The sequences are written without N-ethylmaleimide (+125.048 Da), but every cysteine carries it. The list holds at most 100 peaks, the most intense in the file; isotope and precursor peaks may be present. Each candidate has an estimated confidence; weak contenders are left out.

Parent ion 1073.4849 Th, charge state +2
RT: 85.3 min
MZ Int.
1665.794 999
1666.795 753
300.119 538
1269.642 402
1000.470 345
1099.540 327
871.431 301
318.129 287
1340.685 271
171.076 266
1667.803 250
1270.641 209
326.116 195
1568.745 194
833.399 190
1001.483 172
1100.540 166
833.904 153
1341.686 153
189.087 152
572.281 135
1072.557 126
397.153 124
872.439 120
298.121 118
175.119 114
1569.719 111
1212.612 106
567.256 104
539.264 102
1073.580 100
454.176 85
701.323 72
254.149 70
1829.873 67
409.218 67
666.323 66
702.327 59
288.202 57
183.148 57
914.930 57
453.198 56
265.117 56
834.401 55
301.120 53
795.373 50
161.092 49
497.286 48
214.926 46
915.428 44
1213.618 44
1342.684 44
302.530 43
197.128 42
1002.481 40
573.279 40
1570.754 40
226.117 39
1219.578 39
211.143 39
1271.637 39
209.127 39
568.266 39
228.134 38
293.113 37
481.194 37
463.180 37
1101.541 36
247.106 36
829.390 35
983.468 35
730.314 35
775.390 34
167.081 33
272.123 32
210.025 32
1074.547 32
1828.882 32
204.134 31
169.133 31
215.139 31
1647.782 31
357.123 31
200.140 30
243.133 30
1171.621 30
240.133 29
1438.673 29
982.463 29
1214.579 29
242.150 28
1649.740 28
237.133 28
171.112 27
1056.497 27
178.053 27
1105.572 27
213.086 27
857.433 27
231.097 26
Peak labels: 175.119 -> y1 | 409.218 -> y3 | 572.281 -> y4 | 701.323 -> y5 | 871.431 -> y7 | 1000.470 -> y8 | 1099.540 -> y9 | 1212.612 -> y10 | 1269.642 -> y11 | 1340.685 -> y12 | 1568.745 -> y13 | 1665.794 -> y14 | 833.399 -> y14²⁺ | 914.930 -> y15²⁺ | 189.087 -> b2 | 318.129 -> b3 | 481.194 -> b4 | 982.463 -> y8-H2O | 1647.782 -> y14-H2O | 171.076 -> b2-H2O | 300.119 -> b3-H2O | 463.180 -> b4-H2O | 161.092 -> a2 | 453.198 -> a4 | 171.112 -> internal-GL | 213.086 -> internal-TE-H2O | 215.139 -> internal-LE-CO | 231.097 -> internal-TE | 242.150 -> internal-AGL | 243.133 -> internal-LE | 265.117 -> internal-EY-CO | 293.113 -> internal-EY | 298.121 -> internal-PC-CO | 326.116 -> internal-PC | 357.123 -> internal-CAG | 397.153 -> internal-PCA | 454.176 -> internal-PCAG | 567.256 -> internal-PCAGL | 666.323 -> internal-PCAGLV | 301.120 -> b3-H2O+i | 573.279 -> y4+i | 702.327 -> y5+i | 833.904 -> y14²⁺+i | 834.401 -> y14²⁺+2i | 872.439 -> y7+i | 915.428 -> y15²⁺+i | 983.468 -> y8-H2O+i | 1100.540 -> y9+i | 1101.541 -> y9+2i | 1213.618 -> y10+i | 1270.641 -> y11+i | 1271.637 -> y11+2i | 1341.686 -> y12+i | 1342.684 -> y12+2i | 1666.795 -> y14+i | 1667.803 -> y14+2i
Rank 1: STEYPCAGLVEGLEYSFR
How sure: 0.90
PTMs: only the fixed ones
Theoretical neutral mass: 2144.9725 Da
Error: -8.0 ppm
Share of listed intensity explained: 80%
Cleavages seen: 14 of 17
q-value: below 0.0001
Neutral mass: 2144.955 Da
Order not fixed by the main ion series: S1-T2, G12-L13, S16-F17

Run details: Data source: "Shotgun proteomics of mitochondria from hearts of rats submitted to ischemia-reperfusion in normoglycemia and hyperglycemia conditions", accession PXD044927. Sampled organism(s): Rattus norvegicus. Proteolytic enzyme: trypsin. Instrument = Q Exactive HF.